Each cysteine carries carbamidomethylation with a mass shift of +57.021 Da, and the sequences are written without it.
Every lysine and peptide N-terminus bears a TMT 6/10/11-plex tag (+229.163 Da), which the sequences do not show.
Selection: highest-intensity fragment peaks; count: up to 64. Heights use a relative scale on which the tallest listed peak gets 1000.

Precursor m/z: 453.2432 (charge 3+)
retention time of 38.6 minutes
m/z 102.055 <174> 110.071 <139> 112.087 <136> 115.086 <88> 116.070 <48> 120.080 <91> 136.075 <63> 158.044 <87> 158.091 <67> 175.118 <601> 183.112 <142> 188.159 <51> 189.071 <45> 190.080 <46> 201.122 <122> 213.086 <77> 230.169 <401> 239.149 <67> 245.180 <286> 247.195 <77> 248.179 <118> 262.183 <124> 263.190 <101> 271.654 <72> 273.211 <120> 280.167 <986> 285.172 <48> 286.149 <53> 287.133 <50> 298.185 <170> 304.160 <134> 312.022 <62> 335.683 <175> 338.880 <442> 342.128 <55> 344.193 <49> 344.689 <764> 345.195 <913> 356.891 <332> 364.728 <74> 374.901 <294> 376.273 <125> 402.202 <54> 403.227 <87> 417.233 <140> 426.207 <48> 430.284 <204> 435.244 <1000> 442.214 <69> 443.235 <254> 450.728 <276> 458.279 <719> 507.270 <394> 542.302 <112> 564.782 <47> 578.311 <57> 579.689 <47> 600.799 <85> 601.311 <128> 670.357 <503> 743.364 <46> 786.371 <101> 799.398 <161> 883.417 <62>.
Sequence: DLPDEVRER
Confidence: secure, 99%
Modifications: only the fixed ones | Elemental formula: C54[13C]4H97N16[15N]O20 | Calculated monoisotopic mass: 1356.7200 Da | Error: -9.0 ppm | Share of listed intensity explained: 60% | Protein's organism: Mus musculus
Peak assignments: imm E = 102.055, imm R-NH3 = 112.087, y(1)-NH3 = 158.091, y(1) = 175.118, internal PD = 213.086, tag ion = 230.169, y(4)-NH3++ = 271.654, y(4)++ = 280.167, y(2)-H2O = 286.149, y(2)-NH3 = 287.133, y(2) = 304.160, y(5)-H2O++ = 335.683, internal PDE = 342.128, y(5)++ = 344.689, b(1) = 345.195, y(6)++ = 402.202, a(2) = 430.284, y(7)-NH3++ = 442.214, y(3)-NH3 = 443.235, y(7)++ = 450.728, b(2) = 458.279, y(8)++ = 507.270, y(4)-NH3 = 542.302, b(4) = 670.357, y(6)-NH3 = 786.371, b(5) = 799.398, y(7)-NH3 = 883.417

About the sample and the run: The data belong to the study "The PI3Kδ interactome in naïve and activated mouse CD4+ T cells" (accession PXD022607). Biological source: Mus musculus. Recorded for this sample: material: CD4+ T cell blasts; extract: streptavidin affinity purification; mixed: p110δ-AviTag vs control pull-down, unstimulated vs TCR-stimulated. Protease for the digest: trypsin. Mass spectrometer Q Exactive Plus, fragmentation HCD.